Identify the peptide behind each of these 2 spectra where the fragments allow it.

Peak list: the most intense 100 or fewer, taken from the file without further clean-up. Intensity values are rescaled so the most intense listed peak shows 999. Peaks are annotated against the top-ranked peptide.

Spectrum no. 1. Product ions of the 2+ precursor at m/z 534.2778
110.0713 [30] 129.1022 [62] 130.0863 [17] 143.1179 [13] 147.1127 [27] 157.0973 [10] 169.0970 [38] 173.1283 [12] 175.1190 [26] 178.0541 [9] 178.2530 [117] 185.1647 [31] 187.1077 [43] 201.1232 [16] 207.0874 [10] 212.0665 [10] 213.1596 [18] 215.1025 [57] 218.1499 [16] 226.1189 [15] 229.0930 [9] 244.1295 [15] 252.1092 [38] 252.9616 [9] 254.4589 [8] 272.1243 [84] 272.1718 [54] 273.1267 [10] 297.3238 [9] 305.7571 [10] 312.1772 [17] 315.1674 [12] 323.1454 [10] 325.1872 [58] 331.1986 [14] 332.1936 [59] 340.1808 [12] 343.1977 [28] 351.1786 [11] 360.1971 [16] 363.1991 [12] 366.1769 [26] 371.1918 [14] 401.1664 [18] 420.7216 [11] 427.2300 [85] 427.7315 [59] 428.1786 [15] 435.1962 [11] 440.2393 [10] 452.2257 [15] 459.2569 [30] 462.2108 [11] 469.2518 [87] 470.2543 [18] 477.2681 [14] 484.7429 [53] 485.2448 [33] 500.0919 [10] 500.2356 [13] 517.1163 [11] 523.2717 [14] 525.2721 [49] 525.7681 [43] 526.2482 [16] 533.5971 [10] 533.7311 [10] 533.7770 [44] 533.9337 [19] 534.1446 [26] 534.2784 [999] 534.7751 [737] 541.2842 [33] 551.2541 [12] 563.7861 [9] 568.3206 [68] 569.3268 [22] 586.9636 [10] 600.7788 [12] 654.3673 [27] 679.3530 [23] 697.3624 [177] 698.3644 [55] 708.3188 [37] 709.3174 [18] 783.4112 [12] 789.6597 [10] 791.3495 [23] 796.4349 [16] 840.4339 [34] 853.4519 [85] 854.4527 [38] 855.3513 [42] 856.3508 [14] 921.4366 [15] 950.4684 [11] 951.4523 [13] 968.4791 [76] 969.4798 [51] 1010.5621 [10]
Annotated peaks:
imm H: 110.0713
y1-H2O: 129.1022
y1-NH3: 130.0863
y1: 147.1127
GV internal: 157.0973
a2: 187.1077
y2-NH3: 201.1232
b2: 215.1025
y2: 218.1499
a3: 244.1295
HN internal: 252.1092
b3: 272.1243
b3 iso1: 273.1267
y3-NH3: 315.1674
HNA internal: 323.1454
y3: 332.1936
y6-H2O 2+: 340.1808
a4: 343.1977
VHN internal: 351.1786
EVH internal: 366.1769
b4: 371.1918
DGVE internal: 401.1664
y8 2+: 427.2300
y8 2+ iso1: 427.7315
y4-NH3: 452.2257
y4: 469.2518
y4 iso1: 470.2543
y9 2+: 484.7429
y9 2+ iso1: 485.2448
b5: 500.2356
parent-H2O 2+: 525.2721
parent 2+: 534.2784
parent 2+ iso1: 534.7751
y5: 568.3206
y5 iso1: 569.3268
y6-H2O: 679.3530
y6: 697.3624
y6 iso1: 698.3644
y7: 796.4349
y8: 853.4519
y8 iso1: 854.4527
b9: 921.4366
y9-H2O: 950.4684
y9-NH3: 951.4523
y9: 968.4791
y9 iso1: 969.4798
Suggested sequence: VDGVEVHNAK - secure
Measured neutral mass: 1066.541 Da; Order not fixed by the main ion series: none

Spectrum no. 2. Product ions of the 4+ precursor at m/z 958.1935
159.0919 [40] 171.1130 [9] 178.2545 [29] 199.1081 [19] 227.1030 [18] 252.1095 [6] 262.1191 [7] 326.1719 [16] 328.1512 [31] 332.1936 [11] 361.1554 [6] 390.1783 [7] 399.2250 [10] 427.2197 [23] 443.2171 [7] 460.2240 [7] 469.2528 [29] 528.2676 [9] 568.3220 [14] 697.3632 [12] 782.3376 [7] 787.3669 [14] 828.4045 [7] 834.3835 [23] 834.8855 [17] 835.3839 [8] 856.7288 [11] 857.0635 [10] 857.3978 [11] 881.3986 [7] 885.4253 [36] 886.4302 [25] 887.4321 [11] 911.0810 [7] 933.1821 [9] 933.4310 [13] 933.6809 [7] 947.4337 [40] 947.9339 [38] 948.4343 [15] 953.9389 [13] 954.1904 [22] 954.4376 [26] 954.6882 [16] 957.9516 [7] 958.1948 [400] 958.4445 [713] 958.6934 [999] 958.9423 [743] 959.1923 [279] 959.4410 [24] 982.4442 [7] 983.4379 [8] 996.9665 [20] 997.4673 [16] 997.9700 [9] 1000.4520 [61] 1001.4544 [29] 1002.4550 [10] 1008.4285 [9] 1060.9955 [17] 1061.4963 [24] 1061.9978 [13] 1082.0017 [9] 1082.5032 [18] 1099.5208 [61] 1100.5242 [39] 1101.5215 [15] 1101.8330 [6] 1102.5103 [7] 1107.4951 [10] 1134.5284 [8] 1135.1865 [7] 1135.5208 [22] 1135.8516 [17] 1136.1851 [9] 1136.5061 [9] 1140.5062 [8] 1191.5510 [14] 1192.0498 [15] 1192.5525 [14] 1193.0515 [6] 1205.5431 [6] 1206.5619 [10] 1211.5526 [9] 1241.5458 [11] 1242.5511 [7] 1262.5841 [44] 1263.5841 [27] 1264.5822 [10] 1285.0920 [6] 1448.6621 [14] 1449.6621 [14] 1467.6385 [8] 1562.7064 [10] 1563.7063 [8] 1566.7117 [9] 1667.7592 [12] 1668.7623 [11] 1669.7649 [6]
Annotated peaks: -
Suggested sequence: unassigned
Measured neutral mass: 3828.745 Da

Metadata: Taxon: Homo sapiens. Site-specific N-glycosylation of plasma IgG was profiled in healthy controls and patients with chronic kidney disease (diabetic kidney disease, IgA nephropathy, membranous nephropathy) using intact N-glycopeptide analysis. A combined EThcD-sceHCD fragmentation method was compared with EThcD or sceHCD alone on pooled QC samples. The protein sample was treated with trypsin for digestion. For these measurements the instrument was Orbitrap Fusion Lumos and fragmentation was done by HCD.